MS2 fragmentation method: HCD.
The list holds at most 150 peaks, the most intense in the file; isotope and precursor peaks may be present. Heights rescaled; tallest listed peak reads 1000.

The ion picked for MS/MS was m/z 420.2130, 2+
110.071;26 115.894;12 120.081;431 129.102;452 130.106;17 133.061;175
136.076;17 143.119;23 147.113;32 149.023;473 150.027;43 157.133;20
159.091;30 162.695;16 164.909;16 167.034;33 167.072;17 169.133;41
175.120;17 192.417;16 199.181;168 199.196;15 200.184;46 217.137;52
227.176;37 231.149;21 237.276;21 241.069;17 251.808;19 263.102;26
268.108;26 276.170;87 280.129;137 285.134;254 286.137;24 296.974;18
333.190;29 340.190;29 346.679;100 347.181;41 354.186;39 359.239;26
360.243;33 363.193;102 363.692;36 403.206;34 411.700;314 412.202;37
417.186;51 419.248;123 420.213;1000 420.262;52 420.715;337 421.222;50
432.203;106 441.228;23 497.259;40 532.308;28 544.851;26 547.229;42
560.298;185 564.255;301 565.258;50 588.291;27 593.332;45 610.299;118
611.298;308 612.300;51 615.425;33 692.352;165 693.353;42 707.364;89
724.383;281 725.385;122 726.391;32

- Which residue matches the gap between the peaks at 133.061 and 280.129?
  The match is phenylalanine (F): gap 147.068, residue mass 147.068.

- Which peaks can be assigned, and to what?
  110.07 H immonium, 120.08 F immonium, 133.06 y1, 263.10 y2-NH3, 276.17 b2, 280.13 y2, 285.13 internal FH, 286.14 internal FH M+1, 346.68 y5 2+, 347.18 y5 2+ M+1, 354.19 b5 2+, 411.70 prec-NH3 2+, 412.20 prec-NH3 2+ M+1, 417.19 y3, 420.21 prec 2+, 420.72 prec 2+ M+1, 432.20 internal FHF, 547.23 y4-NH3, 560.30 b4, 564.26 y4, 565.26 y4 M+1, 692.35 y5, 693.35 y5 M+1, 707.36 b5

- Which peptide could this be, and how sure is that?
  FKFHFN
Match confidence: very high, 98%

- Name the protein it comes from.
  DnaJ homolog subfamily C member 3 (DNAJC3, Q13217), residues 499 to 504.

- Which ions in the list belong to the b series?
  b2, b4 and b5.

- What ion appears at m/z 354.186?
  Ion b5 2+ is the peak at m/z 354.186: the first 5 residues (FKFHF), charge 2+.